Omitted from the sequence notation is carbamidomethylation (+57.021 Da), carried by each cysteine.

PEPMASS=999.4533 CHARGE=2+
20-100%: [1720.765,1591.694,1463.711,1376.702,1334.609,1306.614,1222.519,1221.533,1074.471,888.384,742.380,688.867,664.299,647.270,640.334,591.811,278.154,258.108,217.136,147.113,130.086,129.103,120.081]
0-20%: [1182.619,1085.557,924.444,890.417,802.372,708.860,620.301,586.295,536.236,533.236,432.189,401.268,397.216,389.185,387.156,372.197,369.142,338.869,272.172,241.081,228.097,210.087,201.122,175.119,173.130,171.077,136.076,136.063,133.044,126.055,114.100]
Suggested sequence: MLEENRDWFIQEEMK
Match probability: 90%
Modified residues: none
Monoisotopic mass: 1996.9023 Da
Precursor error: -5.1 ppm
Bond coverage: 8 of 14
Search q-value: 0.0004
Precursor neutral mass: 1996.892 Da
Fragment matches:
1221.533,b9+
1306.614,a10+
278.154,y2+
1334.609,b10+
147.113,y1+
888.384,b7+
258.108,int. QE
129.103,y1-H2O+
130.086,y1-NH3+
120.081,imm F
1720.765,b13+
1591.694,b12+
1074.471,b8+
647.270,y5-NH3+
217.136,a2+
664.299,y5+
536.236,y4+
924.444,y7+
389.185,y3-H2O+

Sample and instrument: Organism(s): Apis mellifera. Nurse bee antennae homogenized in liquid nitrogen, urea/thiourea/CHAPS lysis, trypsin digestion, high pH reversed-phase fractionation into 7 fractions; nano-LC-MS/MS on Q Exactive HF with EASY-nLC 1200; label-free quantification in PEAKS. For digestion, trypsin was used.